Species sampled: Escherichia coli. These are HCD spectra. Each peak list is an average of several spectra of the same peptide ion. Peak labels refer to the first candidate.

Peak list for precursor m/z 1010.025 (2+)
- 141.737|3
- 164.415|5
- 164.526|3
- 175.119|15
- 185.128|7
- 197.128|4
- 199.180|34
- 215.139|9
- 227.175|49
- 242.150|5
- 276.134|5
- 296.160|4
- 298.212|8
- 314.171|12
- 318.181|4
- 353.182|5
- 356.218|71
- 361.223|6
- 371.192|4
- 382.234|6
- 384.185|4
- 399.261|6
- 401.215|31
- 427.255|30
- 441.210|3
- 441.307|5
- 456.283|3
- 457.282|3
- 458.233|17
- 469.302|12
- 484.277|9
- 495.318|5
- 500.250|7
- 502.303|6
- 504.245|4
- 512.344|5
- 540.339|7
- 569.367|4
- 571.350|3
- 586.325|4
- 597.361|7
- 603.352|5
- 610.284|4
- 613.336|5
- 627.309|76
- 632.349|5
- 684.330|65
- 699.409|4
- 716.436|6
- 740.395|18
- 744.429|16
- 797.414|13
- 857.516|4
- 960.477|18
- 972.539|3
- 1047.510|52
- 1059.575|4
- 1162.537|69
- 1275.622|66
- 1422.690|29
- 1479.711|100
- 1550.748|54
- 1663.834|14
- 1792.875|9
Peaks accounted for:
175.119 → y1
401.215 → y3
627.309 → y5
740.395 → y6
960.477 → y7
1047.510 → y8
1162.537 → y9
1275.622 → y10
1422.690 → y11
1479.711 → y12
1550.748 → y13
1663.834 → y14
1792.875 → y15
227.175 → b2
356.218 → b3
469.302 → b4
540.339 → b5
597.361 → b6
744.429 → b7
857.516 → b8
972.539 → b9
1059.575 → b10
384.185 → y3-NH3
610.284 → y5-NH3
199.180 → a2
441.307 → a4
512.344 → a5
569.367 → a6
716.436 → a7
185.128 → int(LA)
242.150 → int(LAG)
276.134 → int(AGF)
296.160 → int(ELA-H2O)
314.171 → int(ELA)
318.181 → int(GFL)
371.192 → int(ELAG)
427.255 → int(LELA)
Peptide candidates:
  ILELAGFLDSY[Carbamidomethyl]IPEPER [99%]
Molecular formula: C93H143N21O29 | Calculated monoisotopic mass: 2018.0361 Da | Backbone bonds with an ion: 13 of 16